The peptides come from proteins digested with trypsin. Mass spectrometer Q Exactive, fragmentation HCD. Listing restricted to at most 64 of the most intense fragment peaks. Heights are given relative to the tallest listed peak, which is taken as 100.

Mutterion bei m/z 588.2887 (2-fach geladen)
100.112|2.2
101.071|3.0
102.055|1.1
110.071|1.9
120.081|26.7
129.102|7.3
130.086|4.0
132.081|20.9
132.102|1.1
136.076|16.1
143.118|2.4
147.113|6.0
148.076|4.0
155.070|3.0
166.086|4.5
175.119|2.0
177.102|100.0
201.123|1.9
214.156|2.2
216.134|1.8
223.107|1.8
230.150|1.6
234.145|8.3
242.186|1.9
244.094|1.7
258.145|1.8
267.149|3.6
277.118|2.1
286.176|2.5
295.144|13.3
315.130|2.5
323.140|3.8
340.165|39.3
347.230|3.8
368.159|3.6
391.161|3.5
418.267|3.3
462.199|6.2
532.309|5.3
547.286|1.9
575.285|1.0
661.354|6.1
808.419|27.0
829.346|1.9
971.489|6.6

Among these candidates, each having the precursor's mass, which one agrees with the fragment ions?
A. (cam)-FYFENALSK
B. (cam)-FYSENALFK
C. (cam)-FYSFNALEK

Answer: A, (cam)-FYFENALSK. A count of matched b and y ions gives 10 for A, 4 for B and 4 for C.

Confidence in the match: 0.90
Fragment ions:
immonium E	102.055
immonium F	120.081
y1-H2O	129.102
y1-NH3	130.086
immonium Y	136.076
y1	147.113
a1	177.102
y4-NH3^2	201.123
y2-H2O	216.134
y2	234.145
internal-EN	244.094
y5-NH3^2	258.145
internal-FE	277.118
internal-ENA	315.130
a2	340.165
y3	347.230
b2	368.159
internal-FEN	391.161
y4	418.267
internal-FENA	462.199
y5	532.309
y6	661.354
y7	808.419
b6	829.346
y8	971.489